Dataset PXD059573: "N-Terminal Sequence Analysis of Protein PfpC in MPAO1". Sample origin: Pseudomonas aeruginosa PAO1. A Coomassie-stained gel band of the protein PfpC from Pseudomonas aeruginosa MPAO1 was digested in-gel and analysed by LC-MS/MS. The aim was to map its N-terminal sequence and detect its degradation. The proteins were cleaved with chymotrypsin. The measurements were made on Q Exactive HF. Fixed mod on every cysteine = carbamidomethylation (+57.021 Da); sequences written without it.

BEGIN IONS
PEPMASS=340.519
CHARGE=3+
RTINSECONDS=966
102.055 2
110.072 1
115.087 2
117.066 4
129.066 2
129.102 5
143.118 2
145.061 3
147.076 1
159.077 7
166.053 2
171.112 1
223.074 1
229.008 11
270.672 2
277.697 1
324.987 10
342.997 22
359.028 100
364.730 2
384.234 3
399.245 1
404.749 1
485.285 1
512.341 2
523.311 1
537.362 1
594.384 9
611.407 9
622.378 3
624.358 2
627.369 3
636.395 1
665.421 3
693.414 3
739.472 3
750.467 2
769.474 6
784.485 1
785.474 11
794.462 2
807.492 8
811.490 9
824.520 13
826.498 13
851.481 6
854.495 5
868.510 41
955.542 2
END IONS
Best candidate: SGGIRRVAGM(ox), probability 0.40
What each peak is:
y1	166.053
y2	223.074
b2	145.061
b6	627.369
b8^2	399.245
b9	854.495
y1-CH4SO	102.055
y2-CH4SO	159.077
y5-CH4SO	485.285
y8-CH4SO	811.490
y9-CH4SO	868.510
a2	117.066
a9	826.498